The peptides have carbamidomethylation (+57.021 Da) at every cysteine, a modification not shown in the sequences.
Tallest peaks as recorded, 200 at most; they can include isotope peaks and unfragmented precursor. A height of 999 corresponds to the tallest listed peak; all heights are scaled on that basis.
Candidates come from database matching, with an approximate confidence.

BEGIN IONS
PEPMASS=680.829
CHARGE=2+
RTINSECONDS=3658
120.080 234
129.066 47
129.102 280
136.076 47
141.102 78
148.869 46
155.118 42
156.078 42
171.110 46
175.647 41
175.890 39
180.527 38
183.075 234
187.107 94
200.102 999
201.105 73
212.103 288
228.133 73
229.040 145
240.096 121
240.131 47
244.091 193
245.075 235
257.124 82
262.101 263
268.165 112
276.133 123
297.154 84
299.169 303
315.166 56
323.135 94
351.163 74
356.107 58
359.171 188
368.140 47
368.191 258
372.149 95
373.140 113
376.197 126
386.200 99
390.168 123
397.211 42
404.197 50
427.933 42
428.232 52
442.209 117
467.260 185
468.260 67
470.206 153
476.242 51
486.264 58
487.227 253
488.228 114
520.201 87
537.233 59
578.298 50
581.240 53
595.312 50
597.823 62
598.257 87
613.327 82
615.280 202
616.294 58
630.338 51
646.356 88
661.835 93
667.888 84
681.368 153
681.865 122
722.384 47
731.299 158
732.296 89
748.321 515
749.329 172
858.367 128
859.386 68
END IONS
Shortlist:
#1 AQVSVQPNFQQD - high
PTMs: none
Elemental formula: C58H89N17O21
Calculated mass: 1359.6419 Da
Cleavages seen: 6 of 11
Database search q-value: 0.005
Matched peaks: [(262.101, "y2"), (537.233, "y4"), (748.321, "y6"), (200.102, "b2"), (299.169, "b3"), (386.200, "b4"), (613.327, "b6"), (244.091, "y2-H2O"), (245.075, "y2-NH3"), (372.149, "y3-H2O"), (373.140, "y3-NH3"), (520.201, "y4-NH3"), (731.299, "y6-NH3"), (858.367, "y7-H2O"), (183.075, "b2-NH3"), (368.191, "b4-H2O"), (467.260, "b5-H2O"), (595.312, "b6-H2O"), (187.107, "internal-VS"), (212.103, "internal-PN"), (228.133, "internal-QV"), (257.124, "internal-QQ"), (276.133, "internal-FQ"), (297.154, "internal-QVS-H2O"), (315.166, "internal-QVS"), (359.171, "internal-PNF"), (487.227, "internal-QPNF"), (615.280, "internal-PNFQQ"), (120.080, "F immonium"), (201.105, "b2 M+1"), (468.260, "b5-H2O M+1"), (488.228, "internal-QPNF M+1"), (732.296, "y6-NH3 M+1"), (749.329, "y6 M+1")]

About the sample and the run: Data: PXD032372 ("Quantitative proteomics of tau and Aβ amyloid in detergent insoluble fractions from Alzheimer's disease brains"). This one is from Homo sapiens. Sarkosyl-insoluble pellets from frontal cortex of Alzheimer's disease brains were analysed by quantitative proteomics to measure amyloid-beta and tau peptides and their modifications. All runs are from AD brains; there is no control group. Conditions of this sample: material: frontal cortex; clinical group: Alzheimer's disease. Enzyme: Lys-N. Acquisition: HCD on Orbitrap Eclipse.